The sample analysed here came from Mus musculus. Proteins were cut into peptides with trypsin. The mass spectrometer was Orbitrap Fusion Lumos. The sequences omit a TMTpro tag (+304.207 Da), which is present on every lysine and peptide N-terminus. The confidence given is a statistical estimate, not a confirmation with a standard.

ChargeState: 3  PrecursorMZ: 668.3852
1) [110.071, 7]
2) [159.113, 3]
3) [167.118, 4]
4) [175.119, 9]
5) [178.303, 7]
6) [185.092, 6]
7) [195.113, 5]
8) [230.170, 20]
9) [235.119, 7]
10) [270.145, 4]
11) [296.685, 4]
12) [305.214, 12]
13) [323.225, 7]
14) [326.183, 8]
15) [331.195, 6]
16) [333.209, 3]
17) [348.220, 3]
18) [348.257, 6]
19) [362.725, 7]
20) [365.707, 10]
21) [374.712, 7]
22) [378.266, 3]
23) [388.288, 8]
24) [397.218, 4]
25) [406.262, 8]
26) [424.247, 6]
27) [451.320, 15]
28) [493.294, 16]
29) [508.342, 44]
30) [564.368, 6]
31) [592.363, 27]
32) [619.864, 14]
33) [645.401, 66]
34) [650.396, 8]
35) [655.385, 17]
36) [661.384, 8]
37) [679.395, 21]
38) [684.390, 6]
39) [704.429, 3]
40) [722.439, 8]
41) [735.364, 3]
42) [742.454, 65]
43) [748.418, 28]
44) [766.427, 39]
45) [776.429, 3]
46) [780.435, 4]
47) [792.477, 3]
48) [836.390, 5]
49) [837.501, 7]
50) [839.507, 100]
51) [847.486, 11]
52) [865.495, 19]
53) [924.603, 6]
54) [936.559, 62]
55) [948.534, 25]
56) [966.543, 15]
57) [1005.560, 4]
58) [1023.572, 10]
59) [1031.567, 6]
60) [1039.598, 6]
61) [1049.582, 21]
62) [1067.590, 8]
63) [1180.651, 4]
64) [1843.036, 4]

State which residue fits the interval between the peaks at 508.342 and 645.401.
A residue mass of 137.059, that of histidine (H), matches the observed gap of 137.059.

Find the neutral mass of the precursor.
Take the m/z, subtract 1.00728, multiply what remains by 3, and you get 2002.134 Da.

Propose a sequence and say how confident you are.
TSVSSVTTPPPHGK
Conf.: 99%

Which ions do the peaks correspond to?
110.071 immonium H, 167.118 PP-CO internal, 195.113 PP internal, 235.119 PH internal, 305.214 whole tag, 378.266 a1, 406.262 b1, 451.320 y1, 493.294 b2, 508.342 y2, 564.368 a3, 592.363 b3, 645.401 y3, 661.384 b4-H2O, 679.395 b4, 742.454 y4, 766.427 b5, 837.501 a6, 839.507 y5, 847.486 b6-H2O, 865.495 b6, 936.559 y6, 948.534 b7-H2O, 966.543 b7, 1039.598 a8, 1049.582 b8-H2O, 1067.590 b8

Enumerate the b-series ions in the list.
b1, b2, b3, b4, b5, b6, b7 and b8.

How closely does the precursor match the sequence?
A theoretical m/z of 668.3854 puts the error at -0.3 ppm.